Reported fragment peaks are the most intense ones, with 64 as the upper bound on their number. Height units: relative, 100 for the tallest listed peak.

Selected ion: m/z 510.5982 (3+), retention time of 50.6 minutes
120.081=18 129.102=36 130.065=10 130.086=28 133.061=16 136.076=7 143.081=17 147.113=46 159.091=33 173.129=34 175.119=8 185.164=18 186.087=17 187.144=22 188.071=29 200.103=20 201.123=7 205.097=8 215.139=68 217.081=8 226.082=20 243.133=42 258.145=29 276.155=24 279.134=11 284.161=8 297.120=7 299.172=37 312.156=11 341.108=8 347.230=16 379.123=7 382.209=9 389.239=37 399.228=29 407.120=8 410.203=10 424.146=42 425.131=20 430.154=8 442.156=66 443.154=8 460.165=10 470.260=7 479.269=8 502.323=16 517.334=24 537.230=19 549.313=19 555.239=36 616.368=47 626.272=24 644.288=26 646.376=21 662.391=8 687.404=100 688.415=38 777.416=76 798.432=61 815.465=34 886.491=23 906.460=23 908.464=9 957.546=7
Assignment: ENDTIAAQANLLEK (99%)
Modifications: none; Chemical formula: C64H108N18O25; Calculated monoisotopic mass: 1528.7733 Da; Bond coverage: 10 of 13; Observed mass: 1528.773 Da; Residues the ladder does not order: E1-T4
Matched peaks: 687.404 y6, 215.139 internal TI, 442.156 b4-18, 798.432 y7-17, 616.368 y5, 147.113 y1, 243.133 internal LE, 389.239 y3, 299.172 internal ANL, 555.239 b5-18, 129.102 y1-18, 815.465 y7, 399.228 y7-18^2, 258.145 y2-18, 130.086 y1-17, 644.288 b6, 626.272 b6-18, 276.155 y2, 886.491 y8, 187.144 internal TI-28, 200.103 internal AQ, 226.082 b2-18, 186.087 internal AN, 143.081 internal AA, 502.323 y4, 460.165 b4, 341.108 b3-18, 217.081 internal DT, 479.269 y9^2, 957.546 y9, 470.260 y9-18^2

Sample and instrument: Enzyme used for proteolysis: trypsin. The mass spectrometer used was Q Exactive, with HCD as the fragmentation method.